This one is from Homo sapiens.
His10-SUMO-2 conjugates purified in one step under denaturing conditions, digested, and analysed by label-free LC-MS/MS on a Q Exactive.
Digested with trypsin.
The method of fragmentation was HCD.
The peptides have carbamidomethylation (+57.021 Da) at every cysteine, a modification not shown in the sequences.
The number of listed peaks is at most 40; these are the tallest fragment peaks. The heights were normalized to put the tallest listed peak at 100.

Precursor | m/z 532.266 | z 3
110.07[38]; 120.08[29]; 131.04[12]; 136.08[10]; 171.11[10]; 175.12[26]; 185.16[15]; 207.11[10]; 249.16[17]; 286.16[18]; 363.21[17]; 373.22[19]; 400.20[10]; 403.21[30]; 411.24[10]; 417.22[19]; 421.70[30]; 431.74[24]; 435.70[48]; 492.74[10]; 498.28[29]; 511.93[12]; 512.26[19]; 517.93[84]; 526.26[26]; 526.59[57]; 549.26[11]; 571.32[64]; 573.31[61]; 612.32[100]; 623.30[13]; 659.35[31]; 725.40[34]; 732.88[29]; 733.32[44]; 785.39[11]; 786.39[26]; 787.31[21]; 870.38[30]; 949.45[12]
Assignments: 110.07 immonium H, 120.08 immonium F, 131.04 b1, 175.12 y1, 363.21 y6++, 411.24 y3, 431.74 y7++, 435.70 b7++, 498.28 y4, 526.26 prec-H2O+++, 526.59 prec-NH3+++, 549.26 b9++, 612.32 y5, 659.35 y11++, 725.40 y6, 732.88 y12++, 733.32 b6, 870.38 b7
Rank 1: [Carbamyl]-SFSRPDHLNSHVR
Certainty: very strong
Monoisotopic mass: 1593.7760 Da; Share of listed intensity explained: 53%; Backbone bonds with an ion: 8 of 12; Protein match: Myc-associated zinc finger protein (MAZ, P56270); Position in protein: 345-357; Protein's organism: Homo sapiens; Observed mass: 1593.776 Da; Residues whose order the peaks leave open: S3-D6, H11-V12